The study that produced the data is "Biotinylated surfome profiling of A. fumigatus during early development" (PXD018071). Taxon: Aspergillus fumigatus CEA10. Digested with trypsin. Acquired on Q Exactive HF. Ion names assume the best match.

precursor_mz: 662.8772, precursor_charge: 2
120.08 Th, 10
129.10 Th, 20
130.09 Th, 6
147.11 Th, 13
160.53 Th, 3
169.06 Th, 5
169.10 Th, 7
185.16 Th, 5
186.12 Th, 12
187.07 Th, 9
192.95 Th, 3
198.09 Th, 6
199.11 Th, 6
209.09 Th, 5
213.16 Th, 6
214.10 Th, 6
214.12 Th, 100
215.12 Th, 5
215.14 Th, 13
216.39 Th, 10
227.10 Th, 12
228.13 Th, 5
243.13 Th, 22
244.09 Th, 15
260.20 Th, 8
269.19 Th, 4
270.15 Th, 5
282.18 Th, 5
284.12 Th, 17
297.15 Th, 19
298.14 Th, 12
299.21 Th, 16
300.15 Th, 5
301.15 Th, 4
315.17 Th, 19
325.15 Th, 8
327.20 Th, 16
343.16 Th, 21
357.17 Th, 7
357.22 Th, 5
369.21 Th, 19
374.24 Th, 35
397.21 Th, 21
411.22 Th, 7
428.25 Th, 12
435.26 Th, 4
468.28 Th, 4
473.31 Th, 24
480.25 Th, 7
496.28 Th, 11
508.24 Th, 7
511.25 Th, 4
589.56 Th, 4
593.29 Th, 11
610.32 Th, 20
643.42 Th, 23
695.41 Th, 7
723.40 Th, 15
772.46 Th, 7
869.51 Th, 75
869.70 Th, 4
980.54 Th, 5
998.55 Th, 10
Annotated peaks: {"y1-H2O": 129.10, "y1-NH3": 130.09, "y1": 147.11, "int. EG-H2O": 169.06, "int. VL-CO": 185.16, "a3": 186.12, "int. EG": 187.07, "int. EP-CO": 199.11, "int. EP-H2O": 209.09, "int. VL": 213.16, "b3": 214.12, "int. LE-CO": 215.14, "int. EP": 227.10, "int. NI": 228.13, "int. LE": 243.13, "y2": 260.20, "int. PEG": 284.12, "a4": 299.21, "int. EGI": 300.15, "b4": 327.20, "y3-NH3": 357.22, "y3": 374.24, "int. PEGI": 397.21, "y8++": 435.26, "y4": 473.31, "int. PEGIV": 496.28, "int. PEGIVN": 610.32, "y6": 643.42, "y7": 772.46, "y8": 869.51, "y9-H2O": 980.54, "y9": 998.55}
Peptide call: GGVLEPEGIVNIK, probability 99%
PTMs: none
Chemical formula: C59H101N15O19
Calculated monoisotopic mass: 1323.7398 Da
Backbone bonds with an ion: 9 of 12
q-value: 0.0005
Protein match: Acetyl-CoA carboxylase (CUT6, A0A9P8NP38)
Species: Aspergillus fumigatus
Neutral mass: 1323.740 Da
Order not fixed by the main ion series: G1-V3, G8-I9